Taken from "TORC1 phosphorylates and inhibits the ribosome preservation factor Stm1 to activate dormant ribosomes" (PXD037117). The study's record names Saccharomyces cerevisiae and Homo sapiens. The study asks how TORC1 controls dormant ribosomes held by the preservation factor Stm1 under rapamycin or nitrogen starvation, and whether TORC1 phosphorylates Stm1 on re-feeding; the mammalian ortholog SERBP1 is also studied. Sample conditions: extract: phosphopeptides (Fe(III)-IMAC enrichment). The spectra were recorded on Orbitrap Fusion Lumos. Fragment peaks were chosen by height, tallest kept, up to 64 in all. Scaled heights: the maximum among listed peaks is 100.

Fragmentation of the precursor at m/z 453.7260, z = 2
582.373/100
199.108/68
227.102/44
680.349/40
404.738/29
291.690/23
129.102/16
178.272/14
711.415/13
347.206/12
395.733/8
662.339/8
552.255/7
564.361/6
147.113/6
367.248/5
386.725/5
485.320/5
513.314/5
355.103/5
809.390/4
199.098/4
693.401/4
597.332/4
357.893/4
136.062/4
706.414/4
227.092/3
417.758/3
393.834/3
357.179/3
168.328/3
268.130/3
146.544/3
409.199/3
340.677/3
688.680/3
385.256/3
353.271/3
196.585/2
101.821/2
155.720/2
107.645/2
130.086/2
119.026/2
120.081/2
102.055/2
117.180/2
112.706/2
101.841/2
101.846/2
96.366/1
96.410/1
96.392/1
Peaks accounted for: 147.11 [y1] | 680.35 [y5] | 340.68 [y5^2] | 809.39 [y6] | 227.10 [b2] | 129.10 [y1-18] | 130.09 [y1-17] | 485.32 [y4-98] | 582.37 [y5-98] | 291.69 [y5-98^2] | 711.42 [y6-98] | 199.11 [a2] | 404.74 [parent-98^2] | 102.06 [imm. E]
Match: PEPRT[Phospho]VK
Certainty: 70%